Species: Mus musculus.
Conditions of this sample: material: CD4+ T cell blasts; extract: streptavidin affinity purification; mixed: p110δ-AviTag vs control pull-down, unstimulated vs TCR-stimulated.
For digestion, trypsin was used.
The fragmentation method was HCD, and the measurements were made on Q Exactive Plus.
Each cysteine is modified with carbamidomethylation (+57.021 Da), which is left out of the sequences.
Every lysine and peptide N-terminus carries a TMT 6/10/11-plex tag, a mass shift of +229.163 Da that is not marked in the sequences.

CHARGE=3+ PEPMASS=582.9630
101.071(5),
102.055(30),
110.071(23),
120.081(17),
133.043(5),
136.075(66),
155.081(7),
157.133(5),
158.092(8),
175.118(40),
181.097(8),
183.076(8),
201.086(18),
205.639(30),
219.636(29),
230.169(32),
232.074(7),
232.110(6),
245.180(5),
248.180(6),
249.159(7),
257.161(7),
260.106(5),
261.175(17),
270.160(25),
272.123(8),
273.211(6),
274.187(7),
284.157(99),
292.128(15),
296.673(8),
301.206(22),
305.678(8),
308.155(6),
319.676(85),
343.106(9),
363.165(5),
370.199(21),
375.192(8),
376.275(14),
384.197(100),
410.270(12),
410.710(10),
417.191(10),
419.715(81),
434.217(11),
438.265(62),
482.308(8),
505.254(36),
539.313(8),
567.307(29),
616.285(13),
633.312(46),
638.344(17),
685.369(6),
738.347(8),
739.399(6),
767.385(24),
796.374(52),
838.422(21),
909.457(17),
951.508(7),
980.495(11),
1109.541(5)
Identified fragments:
* 175.118 = y1
* 274.187 = y2
* 434.217 = y3
* 505.254 = y4
* 633.312 = y5
* 796.374 = y6
* 909.457 = y7
* 980.495 = y8
* 1109.541 = y9
* 301.206 = b1
* 438.265 = b2
* 219.636 = b2 2+
* 567.307 = b3
* 284.157 = b3 2+
* 638.344 = b4
* 319.676 = b4 2+
* 767.385 = b5
* 384.197 = b5 2+
* 838.422 = b6
* 419.715 = b6 2+
* 951.508 = b7
* 158.092 = y1-NH3
* 257.161 = y2-NH3
* 417.191 = y3-NH3
* 616.285 = y5-NH3
* 375.192 = b5-H2O 2+
* 410.710 = b6-H2O 2+
* 273.211 = a1
* 410.270 = a2
* 539.313 = a3
* 183.076 = EA-H2O internal
* 201.086 = EA internal
* 232.074 = AC internal
* 232.110 = CV-CO internal
* 260.106 = CV internal
* 272.123 = AEA internal
* 292.128 = YQ internal
* 363.165 = YQA internal
* 101.071 = immonium Q
* 102.055 = immonium E
* 110.071 = immonium H
* 133.043 = immonium C(cam)
* 136.075 = immonium Y
* 230.169 = whole tag
Rank 1: AHEAEALYQACVR (prob. 99%)
Mods: only the fixed ones
Formula: C72[13C]4H120N21[15N]O23S
Error: -2.9 ppm
Bonds covered: 12 of 12
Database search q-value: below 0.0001
From protein: GEM-interacting protein (Gmip, Q6PGG2)
Taxon: Mus musculus
Stretches of unproven order: none